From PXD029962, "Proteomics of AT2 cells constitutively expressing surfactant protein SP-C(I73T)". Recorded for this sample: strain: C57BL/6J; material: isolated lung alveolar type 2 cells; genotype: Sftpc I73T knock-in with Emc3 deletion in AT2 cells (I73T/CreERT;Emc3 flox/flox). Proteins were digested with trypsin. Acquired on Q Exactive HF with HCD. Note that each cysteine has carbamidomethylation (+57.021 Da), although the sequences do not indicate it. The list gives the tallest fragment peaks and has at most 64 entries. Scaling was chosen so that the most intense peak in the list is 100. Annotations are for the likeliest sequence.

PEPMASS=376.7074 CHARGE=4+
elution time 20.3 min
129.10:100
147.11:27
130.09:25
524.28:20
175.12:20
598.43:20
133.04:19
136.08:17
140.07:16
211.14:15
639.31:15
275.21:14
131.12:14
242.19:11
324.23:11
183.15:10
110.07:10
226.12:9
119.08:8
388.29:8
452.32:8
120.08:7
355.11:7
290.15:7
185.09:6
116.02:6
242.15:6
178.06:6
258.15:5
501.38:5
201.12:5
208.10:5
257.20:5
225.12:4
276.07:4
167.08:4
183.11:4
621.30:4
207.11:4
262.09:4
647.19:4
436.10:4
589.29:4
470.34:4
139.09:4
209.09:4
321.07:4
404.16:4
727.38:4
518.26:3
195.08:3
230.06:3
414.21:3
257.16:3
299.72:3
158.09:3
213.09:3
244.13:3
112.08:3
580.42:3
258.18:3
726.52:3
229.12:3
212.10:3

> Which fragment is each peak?
y1 at 147.11, y2 at 275.21, y3 at 388.29, y4 at 501.38, y5 at 598.43, y5(2+) at 299.72, y6 at 726.52, b2 at 242.15, y1-H2O at 129.10, y1-NH3 at 130.09, y2-H2O at 257.20, y2-NH3 at 258.18, b2-NH3 at 225.12, int. PLL at 324.23, int. CDK at 404.16, int. CCD at 436.10, int. KPLL at 452.32, immonium C(cam) at 133.04

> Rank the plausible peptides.
LQTCCDKPLLKK
Confidence in the match: confident
Alternatives: none found